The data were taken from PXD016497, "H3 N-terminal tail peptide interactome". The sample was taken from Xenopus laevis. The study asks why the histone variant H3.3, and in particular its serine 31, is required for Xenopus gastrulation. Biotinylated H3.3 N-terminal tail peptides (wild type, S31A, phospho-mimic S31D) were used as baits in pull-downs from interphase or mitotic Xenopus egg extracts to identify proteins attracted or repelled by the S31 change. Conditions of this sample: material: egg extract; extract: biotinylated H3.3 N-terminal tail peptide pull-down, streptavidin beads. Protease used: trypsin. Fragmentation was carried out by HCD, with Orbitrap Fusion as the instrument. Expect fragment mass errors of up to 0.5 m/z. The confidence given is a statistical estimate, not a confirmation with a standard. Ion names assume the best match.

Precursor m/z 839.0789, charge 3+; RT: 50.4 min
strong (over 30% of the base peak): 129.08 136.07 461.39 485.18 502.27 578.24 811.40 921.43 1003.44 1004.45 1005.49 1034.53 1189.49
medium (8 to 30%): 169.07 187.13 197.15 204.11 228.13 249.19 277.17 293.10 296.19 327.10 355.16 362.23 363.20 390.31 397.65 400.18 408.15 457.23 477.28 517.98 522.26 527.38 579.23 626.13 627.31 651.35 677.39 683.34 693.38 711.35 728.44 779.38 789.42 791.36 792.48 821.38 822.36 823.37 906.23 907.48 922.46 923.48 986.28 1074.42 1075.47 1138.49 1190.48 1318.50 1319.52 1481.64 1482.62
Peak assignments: y(2) = 204.11 | y(5) = 477.28 | y(6) = 578.24 | y(7) = 677.39 | y(8) = 791.36 | y(9) = 906.23 | y(10) = 1003.44 | y(10) 2+ = 502.27 | y(11) = 1074.42 | y(12) = 1189.49 | y(13) = 1318.50 | y(14) = 1481.64 | b(4) = 400.18 | b(5) 2+ = 249.19 | b(6) = 626.13 | b(7) 2+ = 362.23 | b(8) = 822.36 | b(9) = 921.43 | b(9) 2+ = 461.39 | b(10) = 1034.53 | b(10) 2+ = 517.98 | y(1)-H2O = 129.08 | imm Y = 136.07 | y(6) 13C = 579.23 | y(8) 13C = 792.48 | b(9) 13C = 922.46 | y(10) 13C = 1004.45 | y(12) 13C = 1190.48
Call: AAKEPEPVVLYEDAPDNVTSADGK (prob. 0.99)
Mods: none
Formula: C109H171N27O41
Calculated mass: 2514.2126 Da
Precursor neutral mass: 2514.215 Da